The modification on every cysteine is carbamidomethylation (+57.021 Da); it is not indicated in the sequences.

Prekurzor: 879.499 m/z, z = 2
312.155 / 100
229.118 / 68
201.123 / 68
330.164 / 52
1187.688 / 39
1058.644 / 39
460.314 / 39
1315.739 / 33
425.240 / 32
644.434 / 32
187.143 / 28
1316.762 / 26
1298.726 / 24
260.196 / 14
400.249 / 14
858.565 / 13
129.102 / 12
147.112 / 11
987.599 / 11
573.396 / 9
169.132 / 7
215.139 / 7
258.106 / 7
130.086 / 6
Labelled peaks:
* 147.112 = y1 +K
* 260.196 = y2 +L
* 460.314 = y4 +SI
* 573.396 = y5 +L
* 644.434 = y6 +A
* 858.565 = y8 +TI
* 987.599 = y9 +E
* 1058.644 = y10 +A
* 1187.688 = y11 +E
* 1315.739 = y12 +Q
* 229.118 = b2 +DL
* 330.164 = b3 +T
* 129.102 = y1-H2O
* 130.086 = y1-NH3
* 1298.726 = y12-NH3
* 312.155 = b3-H2O
* 425.240 = b4-H2O
* 201.123 = a2
* 187.143 = int LT-CO
* 215.139 = int LT
* 258.106 = int QE
Proposed peptides: {"DLTLQEAETIALSILK": "almost certain, 99%"}
Mods: none | Chemical formula: C78H136N18O27 | Matched intensity: 93% | Cleavages seen: 12 of 15 | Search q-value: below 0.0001 | Residues the ladder does not order: D1-L2, T9-I10, S13-I14

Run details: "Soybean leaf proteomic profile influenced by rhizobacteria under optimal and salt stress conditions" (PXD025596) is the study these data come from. The sample material stems from Glycine max. Digest: trypsin. The instrument was Q Exactive HF.